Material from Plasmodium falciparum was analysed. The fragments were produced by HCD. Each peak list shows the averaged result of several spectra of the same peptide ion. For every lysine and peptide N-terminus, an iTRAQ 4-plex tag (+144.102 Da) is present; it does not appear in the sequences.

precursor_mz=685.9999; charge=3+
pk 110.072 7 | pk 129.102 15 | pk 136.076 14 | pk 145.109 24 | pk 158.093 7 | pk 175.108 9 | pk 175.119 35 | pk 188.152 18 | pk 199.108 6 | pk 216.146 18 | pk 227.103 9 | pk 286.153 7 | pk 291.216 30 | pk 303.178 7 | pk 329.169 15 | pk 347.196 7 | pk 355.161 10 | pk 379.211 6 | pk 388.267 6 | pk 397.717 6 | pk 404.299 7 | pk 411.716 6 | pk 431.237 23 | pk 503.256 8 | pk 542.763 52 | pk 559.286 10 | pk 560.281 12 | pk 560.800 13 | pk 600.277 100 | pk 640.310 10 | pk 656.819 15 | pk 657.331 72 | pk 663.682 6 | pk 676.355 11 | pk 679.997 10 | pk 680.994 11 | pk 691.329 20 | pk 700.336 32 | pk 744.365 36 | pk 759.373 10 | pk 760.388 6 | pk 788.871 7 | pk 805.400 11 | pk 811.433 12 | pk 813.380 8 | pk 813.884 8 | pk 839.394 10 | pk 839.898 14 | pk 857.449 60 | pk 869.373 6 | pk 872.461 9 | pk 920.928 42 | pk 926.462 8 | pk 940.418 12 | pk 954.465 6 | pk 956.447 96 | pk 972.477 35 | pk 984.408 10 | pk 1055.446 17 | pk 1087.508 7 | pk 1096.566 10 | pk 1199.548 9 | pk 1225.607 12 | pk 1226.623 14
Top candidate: AYTGREFDDLSPEQQR
Certainty: 0.99
Could also be: n/a
Modified residues: only the fixed ones
Elemental formula: C85[13C]3H134N25[15N]O31
Calculated mass: 2054.9779 Da
Bond coverage: 14 of 15
Residues the ladder does not order: G4-R5
Peak labels:
m/z 136.076: imm Y
m/z 145.109: intact tag
m/z 158.093: y1-NH3
m/z 175.119: y1
m/z 188.152: a1
m/z 199.108: int. PE-CO
m/z 216.146: b1
m/z 227.103: int. PE
m/z 286.153: y2-NH3
m/z 303.178: y2
m/z 329.169: y5 2+
m/z 347.196: b5 2+
m/z 355.161: int. PEQ
m/z 379.211: b2
m/z 411.716: b6 2+
m/z 431.237: y3
m/z 542.763: b8 2+
m/z 560.281: y4
m/z 600.277: b9 2+
m/z 640.310: y5-NH3
m/z 656.819: b10 2+
m/z 657.331: y5
m/z 676.355: b5-NH3
m/z 679.997: p-H2O 3+
m/z 691.329: b11-H2O 2+
m/z 700.336: b11 2+
m/z 744.365: y6
m/z 788.871: y13 2+
m/z 805.400: b6-NH3
m/z 813.380: b13 2+
m/z 813.884: b13 2+ M+1
m/z 839.394: y14 2+
m/z 839.898: y14 2+ M+1
m/z 857.449: y7
m/z 920.928: y15 2+
m/z 954.465: y8-H2O
m/z 972.477: y8
m/z 1087.508: y9
m/z 1199.548: b9